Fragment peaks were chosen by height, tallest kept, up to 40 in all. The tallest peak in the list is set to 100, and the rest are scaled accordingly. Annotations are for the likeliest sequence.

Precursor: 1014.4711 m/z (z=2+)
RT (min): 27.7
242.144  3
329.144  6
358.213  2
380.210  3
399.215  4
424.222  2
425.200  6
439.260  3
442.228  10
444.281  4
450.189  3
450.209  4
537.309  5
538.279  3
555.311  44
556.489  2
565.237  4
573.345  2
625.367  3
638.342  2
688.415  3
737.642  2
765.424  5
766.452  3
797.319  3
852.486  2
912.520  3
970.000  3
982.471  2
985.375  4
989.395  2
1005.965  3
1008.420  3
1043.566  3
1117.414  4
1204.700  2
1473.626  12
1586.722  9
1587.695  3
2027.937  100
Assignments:
329.144 b3
358.213 internal PIF
424.222 b4-H2O
425.200 b4-NH3
442.228 b4
450.209 y3
537.309 b5-H2O
538.279 b5-NH3
555.311 b5
565.237 y4
797.319 y6
912.520 b8
982.471 prec-CH4SO 2+
985.375 y8
1005.965 prec-NH3 2+
1043.566 b9
1473.626 y12
1586.722 y13
2027.937 prec
Matches:
1) QAELLPIFMGMMTDM(ox)QR (prob. 99%)
Molecular formula: C86H142N22O26S4
Error: -3.5 ppm
Bonds covered: 8 of 16
From protein: Mucin-associated surface protein (MASP) (Amuc_0866, B2UQG4)
Position in protein: 120-136
Organism: Akkermansia muciniphila
Measured neutral mass: 2026.928 Da
Order taken from the database: Q1-E3, P6-F8, G10-M11, M12-T13, M15-R17

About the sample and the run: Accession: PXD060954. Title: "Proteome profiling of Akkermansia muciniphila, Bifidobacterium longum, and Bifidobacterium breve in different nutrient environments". Organism of origin: Akkermansia muciniphila ATCC BAA-835. Conditions of this sample: strain: ATCC BAA-835; treatment: monoculture; medium: BHI base medium; material: cell pellet; time: 24 h. Cleaved with trypsin. Data acquired on timsTOF Pro.